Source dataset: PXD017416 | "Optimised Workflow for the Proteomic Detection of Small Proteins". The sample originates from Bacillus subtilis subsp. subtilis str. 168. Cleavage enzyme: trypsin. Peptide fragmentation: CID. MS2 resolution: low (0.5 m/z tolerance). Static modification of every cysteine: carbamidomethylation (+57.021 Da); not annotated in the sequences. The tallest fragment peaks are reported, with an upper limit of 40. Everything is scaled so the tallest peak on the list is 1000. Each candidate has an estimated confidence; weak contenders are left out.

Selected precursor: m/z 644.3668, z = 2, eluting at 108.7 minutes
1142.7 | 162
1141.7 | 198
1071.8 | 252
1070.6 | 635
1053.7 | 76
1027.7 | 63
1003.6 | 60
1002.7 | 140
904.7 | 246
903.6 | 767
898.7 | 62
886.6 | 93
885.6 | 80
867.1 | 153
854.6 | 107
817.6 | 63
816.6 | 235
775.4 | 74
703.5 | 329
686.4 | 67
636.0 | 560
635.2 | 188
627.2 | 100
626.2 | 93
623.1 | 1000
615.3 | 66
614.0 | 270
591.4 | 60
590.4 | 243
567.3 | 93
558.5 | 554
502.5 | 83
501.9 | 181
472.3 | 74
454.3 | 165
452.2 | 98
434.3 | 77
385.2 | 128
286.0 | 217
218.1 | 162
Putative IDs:
1. (carb)-ELVSLLRSEAK (90%)
Chemical formula: C55H98N16O19 | Calculated mass: 1286.7194 Da | Precursor mass error: -0.3 ppm | Matched intensity: 67% | Bond coverage: 9 of 10 | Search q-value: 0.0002 | Protein match: Electron transfer flavoprotein subunit beta (etfB, P94550) | Species: Bacillus subtilis
Peak identities:
1142.7 | 162 = b(10) isotope
1141.7 | 198 = b(10)
1071.8 | 252 = b(9) isotope
1070.6 | 635 = b(9)
1053.7 | 76 = b(9)-NH3
1027.7 | 63 = unassigned
1003.6 | 60 = y(9) isotope
1002.7 | 140 = y(9)
904.7 | 246 = y(8) isotope
903.6 | 767 = y(8)
898.7 | 62 = unassigned
886.6 | 93 = y(8)-NH3
885.6 | 80 = y(8)-H2O
867.1 | 153 = unassigned
854.6 | 107 = b(7)
817.6 | 63 = y(7) isotope
816.6 | 235 = y(7)
775.4 | 74 = unassigned
703.5 | 329 = y(6)
686.4 | 67 = y(6)-NH3
636.0 | 560 = unassigned
635.2 | 188 = p-H2O++
627.2 | 100 = unassigned
626.2 | 93 = unassigned
623.1 | 1000 = unassigned
615.3 | 66 = unassigned
614.0 | 270 = unassigned
591.4 | 60 = y(5) isotope
590.4 | 243 = y(5)
567.3 | 93 = b(5)-H2O
558.5 | 554 = y(10)++
502.5 | 83 = unassigned
501.9 | 181 = y(9)++
472.3 | 74 = b(4)
454.3 | 165 = b(4)-H2O
452.2 | 98 = y(8)++
434.3 | 77 = y(4)
385.2 | 128 = b(3)
286.0 | 217 = unassigned
218.1 | 162 = y(2)